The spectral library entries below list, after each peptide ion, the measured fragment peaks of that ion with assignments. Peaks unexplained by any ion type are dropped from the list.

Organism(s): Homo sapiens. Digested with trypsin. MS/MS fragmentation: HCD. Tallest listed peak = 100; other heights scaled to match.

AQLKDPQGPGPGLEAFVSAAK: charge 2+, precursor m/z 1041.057
'183.077','8' b2-NH3
'200.103','47' b2
'218.150','9' y2
'226.119','10' internal-PQ
'242.187','26' internal-LK
'289.187','8' y3
'313.188','21' b3
'357.215','15' internal-LKD
'376.220','27' y4
'441.283','7' b4
'475.291','12' y5
'538.300','13' b5-H2O
'556.311','100' b5
'693.391','10' y7
'763.405','14' y16 2+
'781.423','15' b7
'822.432','8' y8
'838.446','14' b8
'884.969','14' y18 2+
'885.471','18' y18 2+ 13C
'941.515','12' y19 2+
'1032.043','7' precursor-H2O 2+
'1032.553','13' precursor-NH3 2+
'1089.604','14' y11
'1146.608','6' b12
'1243.677','27' y13
'1300.697','34' y14
'1411.712','8' y15-NH3
'1508.773','6' y16-NH3
'1525.804','85' y16
'1640.824','22' y17
Confidence in the match: 99%

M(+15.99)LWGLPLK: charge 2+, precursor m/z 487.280
'129.102','41' y1-H2O
'130.086','29' y1-NH3
'147.113','47' y1
'159.092','27' W immonium
'183.149','31' internal-LP-CO
'197.128','5' b2-CH4SO
'211.144','27' internal-LP
'233.132','85' a2
'244.108','9' internal-WG
'260.196','21' y2
'261.127','7' b2
'357.249','100' y3
'383.210','4' b3-CH4SO
'470.334','5' y4
'527.359','28' y5
'553.313','15' b5-CH4SO
'713.434','26' y6
Confidence in the match: 99%